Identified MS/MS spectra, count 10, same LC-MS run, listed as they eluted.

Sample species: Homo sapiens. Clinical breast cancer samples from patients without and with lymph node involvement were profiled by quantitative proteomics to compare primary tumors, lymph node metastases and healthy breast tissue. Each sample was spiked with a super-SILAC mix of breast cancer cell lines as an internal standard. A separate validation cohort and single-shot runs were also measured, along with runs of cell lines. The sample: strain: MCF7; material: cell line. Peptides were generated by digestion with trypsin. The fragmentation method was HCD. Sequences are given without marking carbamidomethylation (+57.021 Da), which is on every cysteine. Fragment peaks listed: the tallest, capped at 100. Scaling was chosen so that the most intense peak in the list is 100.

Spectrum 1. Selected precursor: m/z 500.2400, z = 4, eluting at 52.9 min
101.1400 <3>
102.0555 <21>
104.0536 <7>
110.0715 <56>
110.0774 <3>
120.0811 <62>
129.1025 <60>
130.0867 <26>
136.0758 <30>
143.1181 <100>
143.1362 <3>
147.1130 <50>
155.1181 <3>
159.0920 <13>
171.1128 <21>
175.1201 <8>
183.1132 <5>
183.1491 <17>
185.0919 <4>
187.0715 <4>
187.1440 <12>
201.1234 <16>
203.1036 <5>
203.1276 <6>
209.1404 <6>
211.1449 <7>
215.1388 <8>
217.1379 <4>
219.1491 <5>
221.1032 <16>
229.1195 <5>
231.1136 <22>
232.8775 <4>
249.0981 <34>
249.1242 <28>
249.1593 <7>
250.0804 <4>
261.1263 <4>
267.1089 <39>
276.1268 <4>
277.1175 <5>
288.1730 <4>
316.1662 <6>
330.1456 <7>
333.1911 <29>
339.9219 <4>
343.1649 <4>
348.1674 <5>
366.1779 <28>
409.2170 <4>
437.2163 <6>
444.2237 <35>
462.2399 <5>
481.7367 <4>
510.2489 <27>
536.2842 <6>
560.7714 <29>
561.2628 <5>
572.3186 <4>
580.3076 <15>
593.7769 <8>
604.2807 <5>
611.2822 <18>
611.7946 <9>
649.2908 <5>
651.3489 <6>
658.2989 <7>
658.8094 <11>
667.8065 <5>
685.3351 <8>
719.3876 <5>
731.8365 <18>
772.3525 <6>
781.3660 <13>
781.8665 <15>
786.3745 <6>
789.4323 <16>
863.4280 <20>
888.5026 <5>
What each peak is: y1 +K (147.1130), y2 +W (333.1911), y3 +E (462.2399), y7 (863.4280), y10(2+) +GEH (593.7769), y11(2+) +E (658.2989), y12(2+) +F (731.8365), y13(2+) +V (781.3660), b2 +AV (171.1128), b4 +EH (437.2163), b5 +V (536.2842), y1-18 (129.1025), y1-17 (130.0867), y2-17 (316.1662), y3-18 (444.2237), y11-18(2+) (649.2908), y13-18(2+) (772.3525), a2 (143.1181), a4 (409.2170), internal EG (187.0715), internal VE-28 (201.1234), internal VE (229.1195), internal EH-18 (249.0981), internal FE-28 (249.1242), internal EH (267.1089), internal FE (277.1175), internal VEH-18 (348.1674), internal VEH (366.1779), Imm-E (102.0555), Imm-H (110.0715), Imm-F (120.0811), Imm-W (159.0920), y13(2+) M+1 (781.8665)
Plausible peptides:
#1 AVEHVFEGEHGTKDEWK [very high]
Precursor error: +1.5 ppm | Backbone bonds with an ion: 9 of 16 | Protein match: Spindlin-4 (SPIN4, Q56A73) | Position in protein: 122-138 | Order taken from the database: A1-V2, E3-H4, G8-H10, G11-D14

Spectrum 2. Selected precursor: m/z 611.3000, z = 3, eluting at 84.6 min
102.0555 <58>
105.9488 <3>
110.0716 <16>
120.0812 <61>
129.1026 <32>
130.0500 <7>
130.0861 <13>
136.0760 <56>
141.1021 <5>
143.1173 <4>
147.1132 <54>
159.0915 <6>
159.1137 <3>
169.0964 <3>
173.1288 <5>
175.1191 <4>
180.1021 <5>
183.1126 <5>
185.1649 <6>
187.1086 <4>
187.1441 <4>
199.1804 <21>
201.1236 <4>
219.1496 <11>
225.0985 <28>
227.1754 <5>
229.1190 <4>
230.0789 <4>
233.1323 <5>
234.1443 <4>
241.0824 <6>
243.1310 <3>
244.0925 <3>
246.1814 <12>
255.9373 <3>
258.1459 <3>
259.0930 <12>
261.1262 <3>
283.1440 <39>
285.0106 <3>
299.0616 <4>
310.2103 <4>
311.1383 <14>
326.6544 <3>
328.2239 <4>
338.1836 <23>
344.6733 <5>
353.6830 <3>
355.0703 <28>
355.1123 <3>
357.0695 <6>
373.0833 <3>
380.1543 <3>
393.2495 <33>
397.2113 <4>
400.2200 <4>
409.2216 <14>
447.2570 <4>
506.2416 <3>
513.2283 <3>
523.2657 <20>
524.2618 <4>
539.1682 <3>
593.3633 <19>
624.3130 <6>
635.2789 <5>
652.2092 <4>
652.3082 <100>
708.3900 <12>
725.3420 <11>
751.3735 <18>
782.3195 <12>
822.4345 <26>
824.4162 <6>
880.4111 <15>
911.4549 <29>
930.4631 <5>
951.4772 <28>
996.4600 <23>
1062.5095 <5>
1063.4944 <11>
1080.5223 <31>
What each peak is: y1 +K (147.1132), y2 +V (246.1814), y3 +F (393.2495), y5 +SI (593.3633), y6 +D (708.3900), y7 +N (822.4345), y8 +E (951.4772), y9 +E (1080.5223), b2 +SH (225.0985), b3 +I (338.1836), b4 +A (409.2216), b5 +N (523.2657), b6 +E (652.3082), b6(2+) (326.6544), b7 +V (751.3735), b8 +E (880.4111), y1-18 (129.1026), y1-17 (130.0861), y9-18 (1062.5095), y9-17 (1063.4944), b5-17 (506.2416), b6-17 (635.2789), a6 (624.3130), internal SI-28 (173.1288), internal SI-18 (183.1126), internal SI (201.1236), internal EV (229.1190), internal ND (230.0789), internal EE-18 (241.0824), internal NE (244.0925), internal EE (259.0930), internal SIFV (447.2570), Imm-E (102.0555), Imm-H (110.0716), Imm-F (120.0812)
Plausible peptides:
#1 SHIANEVEENDSIFVK at M+1 [high]
Backbone bonds with an ion: 13 of 15 | Protein match: Fanconi anemia group D2 protein (FANCD2, Q9BXW9) | Position in protein: 35-50 | Order taken from the database: S1-H2, S12-I13

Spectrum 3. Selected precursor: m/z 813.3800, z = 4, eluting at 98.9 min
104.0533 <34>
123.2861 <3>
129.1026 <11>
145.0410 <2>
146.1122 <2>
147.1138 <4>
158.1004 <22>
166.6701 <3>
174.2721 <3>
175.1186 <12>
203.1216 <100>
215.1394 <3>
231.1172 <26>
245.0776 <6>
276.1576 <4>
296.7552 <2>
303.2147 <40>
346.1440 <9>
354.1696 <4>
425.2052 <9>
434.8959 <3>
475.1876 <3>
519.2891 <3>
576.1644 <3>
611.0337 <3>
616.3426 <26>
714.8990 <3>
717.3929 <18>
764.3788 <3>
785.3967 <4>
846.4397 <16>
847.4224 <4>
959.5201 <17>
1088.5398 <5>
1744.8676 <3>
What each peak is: y1 +R (175.1186), y2 +K (303.2147), y4 +TD (519.2891), y5 +P (616.3426), y6 +T (717.3929), y7 +E (846.4397), y8 +L (959.5201), b2 +MV (231.1172), b3 +D (346.1440), b4 +E (475.1876), a2 (203.1216), internal DE (245.0776), Imm-M (104.0533)
Plausible peptides:
#1 MVDENCVGFDHTVKPVSDMELETPTDKR at M+1 [high]
Backbone bonds with an ion: 10 of 27 | Protein match: Multifunctional protein CAD (CAD, P27708) | Position in protein: 782-809 | Order taken from the database: M1-V2, N5-E20, T25-D26

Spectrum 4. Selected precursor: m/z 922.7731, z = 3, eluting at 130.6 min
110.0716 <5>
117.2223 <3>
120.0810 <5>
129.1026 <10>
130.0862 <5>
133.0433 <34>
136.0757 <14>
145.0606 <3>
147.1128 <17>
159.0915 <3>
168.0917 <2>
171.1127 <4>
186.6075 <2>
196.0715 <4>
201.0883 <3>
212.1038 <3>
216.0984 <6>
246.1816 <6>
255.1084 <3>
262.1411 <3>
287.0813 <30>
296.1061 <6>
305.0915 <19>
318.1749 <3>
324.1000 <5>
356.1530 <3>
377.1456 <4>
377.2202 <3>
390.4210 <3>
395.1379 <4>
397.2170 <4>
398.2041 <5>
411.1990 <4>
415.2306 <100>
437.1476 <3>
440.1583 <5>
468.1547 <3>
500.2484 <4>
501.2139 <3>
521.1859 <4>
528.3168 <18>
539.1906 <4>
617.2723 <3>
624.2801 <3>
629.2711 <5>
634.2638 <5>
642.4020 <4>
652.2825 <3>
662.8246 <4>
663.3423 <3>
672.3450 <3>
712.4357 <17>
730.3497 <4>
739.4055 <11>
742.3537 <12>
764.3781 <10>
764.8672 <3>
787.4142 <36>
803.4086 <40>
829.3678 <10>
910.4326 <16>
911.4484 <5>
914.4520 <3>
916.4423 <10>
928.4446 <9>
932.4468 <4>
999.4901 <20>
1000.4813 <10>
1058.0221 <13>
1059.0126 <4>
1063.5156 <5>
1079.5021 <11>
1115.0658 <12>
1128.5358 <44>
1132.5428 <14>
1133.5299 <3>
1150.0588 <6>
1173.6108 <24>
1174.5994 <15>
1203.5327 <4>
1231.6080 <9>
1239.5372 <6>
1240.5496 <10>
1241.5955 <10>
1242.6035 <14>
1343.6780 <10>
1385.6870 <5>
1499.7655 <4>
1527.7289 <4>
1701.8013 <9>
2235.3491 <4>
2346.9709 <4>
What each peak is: y1 +K (147.1128), y3 +NG (318.1749), y4 +P (415.2306), y5 +L (528.3168), y7 +AL (712.4357), y13 (1385.6870), y19(2+) (1058.0221), y22(2+) +YAL (1231.6080), b2 +GS (145.0606), b3 +C (305.0915), b4 +Y (468.1547), b5 +A (539.1906), b6 +L (652.2825), y1-18 (129.1026), y1-17 (130.0862), y4-18 (397.2170), y4-17 (398.2041), b3-18 (287.0813), b5-18 (521.1859), b6-18 (634.2638), a4 (440.1583), a6 (624.2801), internal CYA (395.1379), Imm-H (110.0716), Imm-C(cam) (133.0433), Imm-Y (136.0757)
Plausible peptides:
#1 GSCYALTYNTHIDEDNTVALLPNGK [high]
Precursor error: +0.3 ppm | Backbone bonds with an ion: 11 of 24 | Protein match: Ribonuclease P protein subunit p40 (RPP40, O75818) | Position in protein: 90-114 | Order taken from the database: G1-S2, T7-I12, D13-V18, A19-L20, N23-G24

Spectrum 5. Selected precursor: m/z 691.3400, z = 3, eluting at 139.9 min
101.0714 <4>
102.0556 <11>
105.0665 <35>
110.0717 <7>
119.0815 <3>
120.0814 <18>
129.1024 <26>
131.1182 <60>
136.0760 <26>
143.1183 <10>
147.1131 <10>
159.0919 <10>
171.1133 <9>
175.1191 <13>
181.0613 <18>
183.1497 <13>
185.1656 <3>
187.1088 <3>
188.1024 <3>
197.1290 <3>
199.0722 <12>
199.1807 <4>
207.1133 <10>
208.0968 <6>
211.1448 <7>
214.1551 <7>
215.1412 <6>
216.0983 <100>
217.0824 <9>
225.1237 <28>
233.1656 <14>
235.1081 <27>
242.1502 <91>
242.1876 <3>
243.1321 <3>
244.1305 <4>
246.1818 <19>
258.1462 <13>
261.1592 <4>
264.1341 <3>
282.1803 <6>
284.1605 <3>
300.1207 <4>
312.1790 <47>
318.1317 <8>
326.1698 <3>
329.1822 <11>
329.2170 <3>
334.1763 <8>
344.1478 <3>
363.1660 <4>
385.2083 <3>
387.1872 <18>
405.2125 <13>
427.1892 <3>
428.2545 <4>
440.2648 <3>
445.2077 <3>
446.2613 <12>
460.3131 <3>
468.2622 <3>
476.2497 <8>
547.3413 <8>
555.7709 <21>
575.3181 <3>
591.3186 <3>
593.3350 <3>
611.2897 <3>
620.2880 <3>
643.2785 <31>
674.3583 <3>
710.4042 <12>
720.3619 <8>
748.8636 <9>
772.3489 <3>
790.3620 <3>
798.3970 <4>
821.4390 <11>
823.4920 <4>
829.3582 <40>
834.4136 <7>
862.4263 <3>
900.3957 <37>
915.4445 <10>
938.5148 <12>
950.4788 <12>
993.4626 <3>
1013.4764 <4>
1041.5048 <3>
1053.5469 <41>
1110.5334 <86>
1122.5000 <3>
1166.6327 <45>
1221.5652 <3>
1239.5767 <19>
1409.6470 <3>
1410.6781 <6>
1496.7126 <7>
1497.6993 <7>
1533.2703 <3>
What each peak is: y1 +R (175.1191), y2 +H (312.1790), y5 +SED (643.2785), y6 +W (829.3582), y7 +A (900.3957), y8 +L (1013.4764), y9 +P (1110.5334), y9(2+) (555.7709), y10 +E (1239.5767), y10(2+) (620.2880), y13 +SGL (1496.7126), y13(2+) (748.8636), y14(2+) +V (798.3970), y16(2+) +YA (915.4445), b2 +LQ (242.1502), b3 +Y (405.2125), b4 +A (476.2497), b5 +V (575.3181), y10-18 (1221.5652), y10-18(2+) (611.2897), b2-17 (225.1237), a2 (214.1551), internal AV-28 (143.1183), internal AV (171.1133), internal PL-28 (183.1497), internal VS (187.1088), internal SE-18 (199.0722), internal YA-28 (207.1133), internal PL (211.1448), internal LE-28 (215.1412), internal SE (217.0824), internal YA (235.1081), internal LE (243.1321), internal VSG (244.1305), internal AVS (258.1462), internal PLA (282.1803), internal YAV (334.1763), internal QYA (363.1660), internal SGLE (387.1872), internal PLAW (468.2622), Imm-Q (101.0714), Imm-E (102.0556), Imm-H (110.0717), Imm-Y (136.0760), Imm-W (159.0919)
Plausible peptides:
#1 LQYAVSGLEPLAWSEDHR at M+1 [high]
Backbone bonds with an ion: 12 of 17 | Protein match: General transcription factor 3C polypeptide 4 (GTF3C4, Q9UKN8) | Position in protein: 60-77 | Order taken from the database: L1-Q2, S6-L8, S14-D16

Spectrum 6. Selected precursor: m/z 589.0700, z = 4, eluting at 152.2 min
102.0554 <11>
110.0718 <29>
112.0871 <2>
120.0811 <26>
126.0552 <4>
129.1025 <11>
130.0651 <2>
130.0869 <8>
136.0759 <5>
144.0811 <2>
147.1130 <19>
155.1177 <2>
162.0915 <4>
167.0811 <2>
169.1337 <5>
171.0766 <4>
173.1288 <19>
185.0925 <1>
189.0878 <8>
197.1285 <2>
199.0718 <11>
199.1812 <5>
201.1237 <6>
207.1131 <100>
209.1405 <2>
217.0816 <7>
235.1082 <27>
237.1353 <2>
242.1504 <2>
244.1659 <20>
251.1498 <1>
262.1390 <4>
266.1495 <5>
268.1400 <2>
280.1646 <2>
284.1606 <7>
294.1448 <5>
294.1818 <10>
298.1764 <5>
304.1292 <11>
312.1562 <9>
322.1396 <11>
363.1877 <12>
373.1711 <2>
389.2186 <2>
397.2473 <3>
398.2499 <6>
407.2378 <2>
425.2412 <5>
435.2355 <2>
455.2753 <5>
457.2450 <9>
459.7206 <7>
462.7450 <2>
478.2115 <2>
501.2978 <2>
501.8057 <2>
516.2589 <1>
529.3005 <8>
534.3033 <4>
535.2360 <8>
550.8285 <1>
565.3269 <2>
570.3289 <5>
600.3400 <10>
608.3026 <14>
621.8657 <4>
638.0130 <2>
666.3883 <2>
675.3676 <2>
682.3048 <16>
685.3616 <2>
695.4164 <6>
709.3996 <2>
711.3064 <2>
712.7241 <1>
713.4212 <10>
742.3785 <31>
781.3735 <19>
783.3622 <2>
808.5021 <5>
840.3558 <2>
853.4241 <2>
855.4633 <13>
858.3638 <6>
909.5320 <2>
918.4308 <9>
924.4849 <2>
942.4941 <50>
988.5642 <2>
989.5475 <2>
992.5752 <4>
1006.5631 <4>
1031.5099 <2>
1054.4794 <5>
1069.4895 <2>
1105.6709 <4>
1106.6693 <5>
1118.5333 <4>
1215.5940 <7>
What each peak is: y1 +K (147.1130), y2 +D (262.1390), y3 +T (363.1877), y4 +D (478.2115), y5 +G (535.2360), y6 +F (682.3048), y7 +V (781.3735), y8 +H (918.4308), y8(2+) (459.7206), y9 +L (1031.5099), y9(2+) (516.2589), y10 +S (1118.5333), y11 +P (1215.5940), y11(2+) (608.3026), y19(3+) (712.7241), b2 +ES (217.0816), y1-18 (129.1025), y1-17 (130.0869), b2-18 (199.0718), b3-18 (312.1562), b4-18 (425.2412), b6-18 (709.3996), b9-18 (1006.5631), a1 (102.0554), a2 (189.0878), internal PLS-18 (280.1646), internal PLS (298.1764), internal LQR (398.2499), internal PSLH (435.2355), internal PSLHV (534.3033), Imm-H (110.0718), Imm-R-17 (112.0871), Imm-F (120.0811)
Plausible peptides:
#1 ESILQRPLSLPSLHVFGDTDK at M+1 [high]
Backbone bonds with an ion: 12 of 20 | Protein match: Esterase OVCA2 (OVCA2, Q8WZ82) | Position in protein: 160-180 | Order taken from the database: E1-S2, I3-L10

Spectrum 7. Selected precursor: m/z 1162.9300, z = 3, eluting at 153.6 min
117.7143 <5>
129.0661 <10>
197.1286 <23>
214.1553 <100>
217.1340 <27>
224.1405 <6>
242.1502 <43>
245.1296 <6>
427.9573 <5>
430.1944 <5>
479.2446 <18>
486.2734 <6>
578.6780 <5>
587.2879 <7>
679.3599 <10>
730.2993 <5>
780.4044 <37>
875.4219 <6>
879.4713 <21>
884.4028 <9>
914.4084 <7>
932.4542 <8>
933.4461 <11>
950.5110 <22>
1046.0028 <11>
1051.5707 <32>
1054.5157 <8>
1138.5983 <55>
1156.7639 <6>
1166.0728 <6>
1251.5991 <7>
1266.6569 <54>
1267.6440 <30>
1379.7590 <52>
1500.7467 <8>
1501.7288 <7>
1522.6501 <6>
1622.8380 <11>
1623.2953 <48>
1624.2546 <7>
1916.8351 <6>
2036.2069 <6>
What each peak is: y5 (479.2446), y7 +TV (679.3599), y8 +T (780.4044), y9 +V (879.4713), y10 +A (950.5110), y11 +T (1051.5707), y12 +S (1138.5983), y13 +Q (1266.6569), y14 +I (1379.7590), y30(2+) (1500.7467), y32(2+) +PF (1622.8380), b2 +QI (242.1502), b4 +PF (486.2734), y21-18(2+) (1054.5157), b2-18 (224.1405), b22-17(2+) (1166.0728), a2 (214.1553), internal PF-28 (217.1340), internal PF (245.1296), internal VSEN (430.1944)
Plausible peptides:
#1 QIPFPSGTPLHANSMVSENVIQSTAVTTVSSGTK at M+1 [high]
Backbone bonds with an ion: 11 of 33 | Protein match: Aminoacyl tRNA synthase complex-interacting multifunctional protein 1 (AIMP1, Q12904) | Position in protein: 77-110 | Order taken from the database: Q1-I2, P3-F4, P5-V20, T28-V29, S30-K34

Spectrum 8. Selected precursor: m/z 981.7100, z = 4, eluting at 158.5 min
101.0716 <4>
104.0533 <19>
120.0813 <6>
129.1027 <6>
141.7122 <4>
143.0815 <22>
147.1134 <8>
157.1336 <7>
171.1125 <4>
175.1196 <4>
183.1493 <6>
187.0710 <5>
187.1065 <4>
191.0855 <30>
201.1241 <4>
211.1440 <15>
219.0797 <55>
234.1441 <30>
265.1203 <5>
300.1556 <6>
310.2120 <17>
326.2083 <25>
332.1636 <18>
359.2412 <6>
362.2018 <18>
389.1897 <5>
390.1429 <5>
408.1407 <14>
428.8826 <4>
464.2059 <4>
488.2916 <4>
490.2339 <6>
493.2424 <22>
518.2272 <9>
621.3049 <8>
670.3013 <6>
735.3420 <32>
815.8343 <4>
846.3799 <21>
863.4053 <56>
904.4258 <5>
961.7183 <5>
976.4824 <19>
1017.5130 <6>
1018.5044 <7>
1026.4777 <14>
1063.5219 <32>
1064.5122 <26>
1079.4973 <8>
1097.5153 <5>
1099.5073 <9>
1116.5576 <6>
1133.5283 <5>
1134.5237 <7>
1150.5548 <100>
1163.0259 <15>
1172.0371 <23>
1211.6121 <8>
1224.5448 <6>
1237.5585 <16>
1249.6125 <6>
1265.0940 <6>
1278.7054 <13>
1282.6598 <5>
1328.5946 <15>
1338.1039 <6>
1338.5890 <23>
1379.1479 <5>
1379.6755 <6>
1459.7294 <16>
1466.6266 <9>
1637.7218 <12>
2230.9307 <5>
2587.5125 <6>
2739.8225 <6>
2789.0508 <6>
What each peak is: y1 +K (147.1134), y2 +S (234.1441), y3 +Q (362.2018), y4 +M (493.2424), y5 +Q (621.3049), y6 +N (735.3420), y7 +Q (863.4053), y8 +I (976.4824), y9 +S (1063.5219), y10 +S (1150.5548), y11 +V (1249.6125), y20(2+) (1079.4973), b2 +SM (219.0797), b3 +I (332.1636), b4 +G (389.1897), b5 +E (518.2272), b20(2+) (1026.4777), b23(2+) +FSG (1172.0371), b24(2+) +M (1237.5585), b26(2+) +NS (1338.1039), y1-18 (129.1027), y7-17 (846.3799), y10-17 (1133.5283), b22-18(2+) (1134.5237), b23-18(2+) (1163.0259), a2 (191.0855), a5 (490.2339), internal IG (171.1125), internal GE (187.0710), internal SV (187.1065), internal SI (201.1241), internal IGE (300.1556), internal SGMN (390.1429), Imm-Q (101.0716), Imm-M (104.0533), Imm-F (120.0813)
Plausible peptides:
#1 SMIGEPTN[Deamidated]FVHTAHVGSGDLFSGMNSVSSIQNQMQSK [very high]
Precursor error: +4.7 ppm | Backbone bonds with an ion: 19 of 36 | Protein match: CDC42 small effector protein 2 (CDC42SE2, Q9NRR3) | Position in protein: 27-63 | Order taken from the database: S1-M2, P6-S17, G18-L20, F21-G23, N25-S26

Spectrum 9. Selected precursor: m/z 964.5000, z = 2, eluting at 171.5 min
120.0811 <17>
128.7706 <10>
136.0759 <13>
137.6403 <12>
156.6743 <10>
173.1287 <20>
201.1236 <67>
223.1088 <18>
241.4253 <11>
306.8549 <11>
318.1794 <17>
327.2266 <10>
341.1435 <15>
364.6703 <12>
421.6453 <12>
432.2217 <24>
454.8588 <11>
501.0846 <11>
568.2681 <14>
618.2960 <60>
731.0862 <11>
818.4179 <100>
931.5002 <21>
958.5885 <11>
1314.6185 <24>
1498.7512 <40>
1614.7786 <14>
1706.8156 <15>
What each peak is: y3 +NGK (318.1794), y4 +N (432.2217), y5 +W (618.2960), y7 +SI (818.4179), y8 +I (931.5002), y13 (1498.7512), b2 +VT (201.1236), b15-17 (1706.8156), a2 (173.1287), internal PEN (341.1435)
Plausible peptides:
#1 VTIDPENNLISIWNNGK at M+1 [high]
Backbone bonds with an ion: 7 of 16 | Protein match: DNA topoisomerase 2-alpha (TOP2A, P11388) | Position in protein: 107-123 | Order taken from the database: V1-T2, I3-D4, P5-L9, S11-I12, N15-K17

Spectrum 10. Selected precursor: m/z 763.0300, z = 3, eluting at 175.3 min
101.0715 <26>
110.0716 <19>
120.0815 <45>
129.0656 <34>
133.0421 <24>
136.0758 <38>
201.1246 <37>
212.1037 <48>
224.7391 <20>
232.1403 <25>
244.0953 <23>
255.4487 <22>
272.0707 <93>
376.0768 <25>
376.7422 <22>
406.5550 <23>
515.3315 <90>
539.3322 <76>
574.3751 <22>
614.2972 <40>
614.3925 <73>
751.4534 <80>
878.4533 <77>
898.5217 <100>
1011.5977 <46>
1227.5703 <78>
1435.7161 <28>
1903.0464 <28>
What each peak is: y2 +GR (232.1403), y5 +VAI (515.3315), y6 +V (614.3925), y7 +H (751.4534), y8 +F (898.5217), y9 +L (1011.5977), y15(2+) (878.4533), b2-17 (272.0707), a1 (101.0715), internal NP (212.1037), Imm-H (110.0716), Imm-F (120.0815), Imm-C(cam) (133.0421)
Plausible peptides:
#1 QCENPNMECILFHVVAIGR [high]
Precursor error: -1.1 ppm | Backbone bonds with an ion: 7 of 18 | Protein match: Serine protease FAM111B (FAM111B, Q6SJ93) | Position in protein: 175-193 | Order taken from the database: Q1-N4, P5-I10, V15-I17, G18-R19